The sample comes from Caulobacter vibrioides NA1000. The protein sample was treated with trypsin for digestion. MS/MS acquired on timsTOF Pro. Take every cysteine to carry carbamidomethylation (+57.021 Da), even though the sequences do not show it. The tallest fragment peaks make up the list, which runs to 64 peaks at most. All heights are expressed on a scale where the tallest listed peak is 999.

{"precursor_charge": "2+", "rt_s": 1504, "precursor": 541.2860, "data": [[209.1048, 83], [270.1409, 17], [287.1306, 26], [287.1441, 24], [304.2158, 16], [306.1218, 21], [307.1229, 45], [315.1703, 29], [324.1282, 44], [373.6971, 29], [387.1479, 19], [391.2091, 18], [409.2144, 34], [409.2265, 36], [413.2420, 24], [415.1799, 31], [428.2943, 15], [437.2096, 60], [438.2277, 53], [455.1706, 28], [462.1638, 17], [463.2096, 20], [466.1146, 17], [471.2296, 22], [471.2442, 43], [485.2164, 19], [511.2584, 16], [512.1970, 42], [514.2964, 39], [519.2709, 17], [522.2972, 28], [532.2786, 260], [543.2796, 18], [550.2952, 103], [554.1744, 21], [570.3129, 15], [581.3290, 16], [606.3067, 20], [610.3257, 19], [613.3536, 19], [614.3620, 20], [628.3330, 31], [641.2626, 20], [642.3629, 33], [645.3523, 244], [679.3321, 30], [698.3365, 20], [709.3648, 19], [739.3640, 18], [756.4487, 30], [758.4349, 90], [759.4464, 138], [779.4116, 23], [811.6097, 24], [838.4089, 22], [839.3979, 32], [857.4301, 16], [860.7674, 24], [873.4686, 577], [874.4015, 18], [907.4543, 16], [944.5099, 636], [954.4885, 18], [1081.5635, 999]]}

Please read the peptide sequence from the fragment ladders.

From precursor m/z 541.2860 and charge 2+, the neutral mass comes to 1080.557 Da.

y-ion series, C-terminus onward, starting at 19.018 (water plus a proton):
y(n) 532.2786: +513.2608 = a gap, not read here
y(n) 645.3523: +113.0737 = L/I
y(n) 758.4349: +113.0826 = L/I
y(n) 873.4686: +115.0337 = D
y(n) 944.5099: +71.0413 = A
Gap from the last y ion to MH+: 137.05 = H

Here is the b series, read from the N-terminus and starting from a proton (1.007):
b2 209.1048: +208.0975 = perhaps A + H (order unknown)
b3 324.1282: +115.0234 = D
b4 437.2096: +113.0814 = L/I
b5 550.2952: +113.0856 = L/I
b6 679.3321: +129.0369 = E
b8 907.4543: +228.1222 = perhaps D + L/I, or E + V (order unknown)
Spacing between the final b ion and MH+ minus water: 156.10 = R

These singly charged ions give only part of the sequence: HADLLE[228.1222]R. Read L as L or I.

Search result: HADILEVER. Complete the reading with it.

228.1222: VE, 228.111 by calculation
Calculated mass 1080.556 Da; observed 1080.557 Da.

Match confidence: firm, 99%
Peaks accounted for: y4 (532.2786); y5 (645.3523); y6 (758.4349); y7 (873.4686); y8 (944.5099); b2 (209.1048); b3 (324.1282); b4 (437.2096); b5 (550.2952); b6 (679.3321); b8 (907.4543); y2-NH3 (287.1306); y5-NH3 (628.3330); b3-H2O (306.1218); a4 (409.2144); a5 (522.2972); parent (1081.5635); internal DILE (471.2442)